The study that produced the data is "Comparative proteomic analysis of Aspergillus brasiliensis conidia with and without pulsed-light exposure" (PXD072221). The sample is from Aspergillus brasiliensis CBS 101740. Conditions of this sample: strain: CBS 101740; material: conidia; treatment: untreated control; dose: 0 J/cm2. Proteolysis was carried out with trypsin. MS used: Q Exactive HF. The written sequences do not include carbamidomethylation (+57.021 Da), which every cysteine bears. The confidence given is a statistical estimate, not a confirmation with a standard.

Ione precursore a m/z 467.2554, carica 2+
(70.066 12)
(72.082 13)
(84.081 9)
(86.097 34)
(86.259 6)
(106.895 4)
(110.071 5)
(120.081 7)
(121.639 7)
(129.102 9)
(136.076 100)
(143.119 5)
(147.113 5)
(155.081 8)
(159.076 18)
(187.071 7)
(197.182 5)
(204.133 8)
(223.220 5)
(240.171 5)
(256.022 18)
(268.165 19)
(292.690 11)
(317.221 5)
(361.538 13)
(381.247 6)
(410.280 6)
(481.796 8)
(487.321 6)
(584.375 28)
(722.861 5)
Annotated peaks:
immonium P: 70.066
immonium K-NH3: 84.081
immonium L/I: 86.097
y_1-H2O: 129.102
immonium Y: 136.076
y_1: 147.113
internal PG: 155.081
a_2: 159.076
b_2: 187.071
y_2: 204.133
internal PGL: 268.165
y_6^2+: 292.690
y_3: 317.221
internal PGLL: 381.247
y_5: 487.321
y_6: 584.375
Best candidate: DAYPGLLGK
P(correct): 99%
Mods: none
Formula: C43H68N10O13
Calculated mass: 932.4967 Da
Precursor mass error: -0.5 ppm
Source protein: Short-chain dehydrogenase (ASPBRDRAFT_163630, A0A1L9U3Z2)
Position in protein: 239-247
Taxon: Aspergillus brasiliensis